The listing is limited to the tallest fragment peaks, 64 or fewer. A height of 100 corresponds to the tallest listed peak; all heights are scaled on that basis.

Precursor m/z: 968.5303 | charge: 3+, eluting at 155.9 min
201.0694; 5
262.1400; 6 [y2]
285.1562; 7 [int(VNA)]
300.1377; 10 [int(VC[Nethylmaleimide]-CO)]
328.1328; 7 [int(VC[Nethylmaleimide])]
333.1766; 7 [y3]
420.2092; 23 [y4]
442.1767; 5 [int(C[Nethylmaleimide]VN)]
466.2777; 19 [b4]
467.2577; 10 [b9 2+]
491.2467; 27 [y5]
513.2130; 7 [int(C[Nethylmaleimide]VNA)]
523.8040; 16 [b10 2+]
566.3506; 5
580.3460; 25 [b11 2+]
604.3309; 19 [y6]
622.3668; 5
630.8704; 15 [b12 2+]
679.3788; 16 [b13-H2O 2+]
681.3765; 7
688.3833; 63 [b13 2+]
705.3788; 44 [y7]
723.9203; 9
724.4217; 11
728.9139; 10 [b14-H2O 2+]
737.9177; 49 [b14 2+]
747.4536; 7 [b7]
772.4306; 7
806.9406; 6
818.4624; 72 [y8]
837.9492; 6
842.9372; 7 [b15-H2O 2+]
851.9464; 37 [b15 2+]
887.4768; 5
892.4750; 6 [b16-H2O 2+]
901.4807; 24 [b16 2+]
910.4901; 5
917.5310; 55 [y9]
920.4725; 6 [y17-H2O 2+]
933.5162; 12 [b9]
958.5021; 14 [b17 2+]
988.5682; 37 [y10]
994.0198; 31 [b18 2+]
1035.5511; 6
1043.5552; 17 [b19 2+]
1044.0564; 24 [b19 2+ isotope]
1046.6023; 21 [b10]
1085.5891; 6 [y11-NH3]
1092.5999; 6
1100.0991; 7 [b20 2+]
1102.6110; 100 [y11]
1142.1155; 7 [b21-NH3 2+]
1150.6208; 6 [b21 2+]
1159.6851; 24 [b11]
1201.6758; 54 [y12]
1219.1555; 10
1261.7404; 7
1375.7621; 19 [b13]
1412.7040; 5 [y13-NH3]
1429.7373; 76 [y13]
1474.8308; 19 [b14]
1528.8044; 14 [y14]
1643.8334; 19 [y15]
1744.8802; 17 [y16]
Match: TKVHPALADLLTDVC[Nethylmaleimide]VNAVLTIASADK
Confidence in the match: very strong, 99%
Modified residues: N-ethylmaleimide on C15
Theoretical neutral mass: 2902.5474 Da
Precursor error: +7.5 ppm
Matched intensity: 92%
Cleavages seen: 19 of 26
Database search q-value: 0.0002
Protein match: Chaperonin containing TCP1 subunit 6 (CCT6, Q9VXQ5)
Protein's organism: Drosophila melanogaster
Precursor neutral mass: 2902.569 Da
Order not fixed by the main ion series: T1-H4, P5-L7, A8-D9, D26-K27

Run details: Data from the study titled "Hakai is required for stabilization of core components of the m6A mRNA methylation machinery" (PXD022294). Material from Drosophila melanogaster was analysed. Sample conditions: strain: S2R+; material: cells; silac mix: Hakai knockdown (heavy) vs lacZ control knockdown (light), forward. Proteins were proteolysed with trypsin. Acquisition: HCD on Q Exactive Plus.